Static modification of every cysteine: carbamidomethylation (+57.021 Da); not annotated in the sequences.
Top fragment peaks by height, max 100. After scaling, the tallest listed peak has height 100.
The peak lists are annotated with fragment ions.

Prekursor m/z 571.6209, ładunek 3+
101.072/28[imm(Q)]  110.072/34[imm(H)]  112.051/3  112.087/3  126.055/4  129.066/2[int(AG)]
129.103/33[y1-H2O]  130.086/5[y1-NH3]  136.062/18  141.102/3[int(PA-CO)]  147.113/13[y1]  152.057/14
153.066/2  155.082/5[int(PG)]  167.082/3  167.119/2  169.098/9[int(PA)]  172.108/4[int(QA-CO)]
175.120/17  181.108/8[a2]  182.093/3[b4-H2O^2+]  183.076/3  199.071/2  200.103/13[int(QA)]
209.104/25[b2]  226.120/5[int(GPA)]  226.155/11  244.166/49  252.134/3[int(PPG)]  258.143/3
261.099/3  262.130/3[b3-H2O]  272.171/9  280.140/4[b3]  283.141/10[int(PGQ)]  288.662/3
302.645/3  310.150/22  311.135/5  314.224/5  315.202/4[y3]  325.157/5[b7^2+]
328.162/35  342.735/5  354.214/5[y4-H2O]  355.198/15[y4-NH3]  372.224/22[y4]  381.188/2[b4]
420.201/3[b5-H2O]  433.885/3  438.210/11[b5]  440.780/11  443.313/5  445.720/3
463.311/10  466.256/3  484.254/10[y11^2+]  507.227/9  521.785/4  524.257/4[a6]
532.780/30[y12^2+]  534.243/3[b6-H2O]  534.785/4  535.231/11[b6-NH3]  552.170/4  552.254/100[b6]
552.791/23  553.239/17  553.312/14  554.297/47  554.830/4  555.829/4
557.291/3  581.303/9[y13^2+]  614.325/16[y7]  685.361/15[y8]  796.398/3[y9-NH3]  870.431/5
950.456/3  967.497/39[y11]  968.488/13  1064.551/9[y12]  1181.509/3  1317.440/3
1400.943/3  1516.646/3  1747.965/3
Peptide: HAATGNPPPGQAGGQGPAK, probable, 95%
Modifications: none
Theoretical neutral mass: 1711.8390 Da
Mass error: +1.1 ppm
Share of listed intensity explained: 55%
Protein's organism: Neurospora crassa
Observed mass: 1711.841 Da

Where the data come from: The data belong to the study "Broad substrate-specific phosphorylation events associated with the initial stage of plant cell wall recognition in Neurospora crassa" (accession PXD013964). The sample derives from Neurospora crassa. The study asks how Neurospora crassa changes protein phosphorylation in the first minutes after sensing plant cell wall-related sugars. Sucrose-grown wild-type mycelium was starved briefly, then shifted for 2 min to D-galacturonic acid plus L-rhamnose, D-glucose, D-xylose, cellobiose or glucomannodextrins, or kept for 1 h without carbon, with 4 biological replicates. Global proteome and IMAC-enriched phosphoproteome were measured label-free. Conditions of this sample: strain: FGSC 2489; genotype: wild type; medium: Vogel's salts, pre-grown on 2% sucrose; treatment: cellobiose; dose: 0.5%; time: 2 minute. Cleaved with trypsin. The peptides were measured on Q Exactive.